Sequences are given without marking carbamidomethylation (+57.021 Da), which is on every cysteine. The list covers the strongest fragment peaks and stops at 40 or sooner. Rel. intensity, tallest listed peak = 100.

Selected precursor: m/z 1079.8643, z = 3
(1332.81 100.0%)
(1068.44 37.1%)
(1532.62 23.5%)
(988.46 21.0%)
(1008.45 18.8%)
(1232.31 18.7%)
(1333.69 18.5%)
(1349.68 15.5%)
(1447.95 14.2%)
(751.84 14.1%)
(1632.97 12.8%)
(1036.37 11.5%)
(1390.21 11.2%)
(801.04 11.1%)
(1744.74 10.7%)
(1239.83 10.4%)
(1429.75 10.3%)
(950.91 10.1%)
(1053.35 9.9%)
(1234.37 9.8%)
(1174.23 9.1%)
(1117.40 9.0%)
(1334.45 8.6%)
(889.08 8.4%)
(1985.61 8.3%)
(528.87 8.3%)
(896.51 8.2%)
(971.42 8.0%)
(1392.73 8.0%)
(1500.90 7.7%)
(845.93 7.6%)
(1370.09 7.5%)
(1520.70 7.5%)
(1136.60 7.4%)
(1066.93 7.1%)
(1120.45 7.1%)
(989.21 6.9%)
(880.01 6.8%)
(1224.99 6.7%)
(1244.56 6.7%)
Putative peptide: ESKNDPELGKYWASLGDLFVNDAFGTAHR
P(correct): 90%
Modified residues: none
Elemental formula: C145H213N39O46
Error: +5.7 ppm
Share of listed intensity explained: 41%
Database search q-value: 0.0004
Protein match: Phosphoglycerate kinase (pgk, A0A2T5IN96)
Position in protein: 128-156
Precursor neutral mass: 3236.571 Da
Annotation: y9-NH3 (971.42); y9 (988.46); y18 2+ (989.21); b19-H2O 2+ (1066.93); y11 (1234.37); b11-NH3 (1244.56); y24 2+ (1332.81); y25 2+ (1390.21); b12-H2O (1429.75); b13-H2O (1500.90); b28 2+ (1532.62); y15 (1632.97)

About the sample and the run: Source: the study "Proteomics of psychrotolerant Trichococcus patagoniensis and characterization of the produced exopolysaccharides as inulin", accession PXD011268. organism=Trichococcus patagoniensis. The proteins had been digested by trypsin. Data were collected with CID fragmentation on LTQ Orbitrap. Fragments were measured at unit resolution, so match them within 0.5 m/z.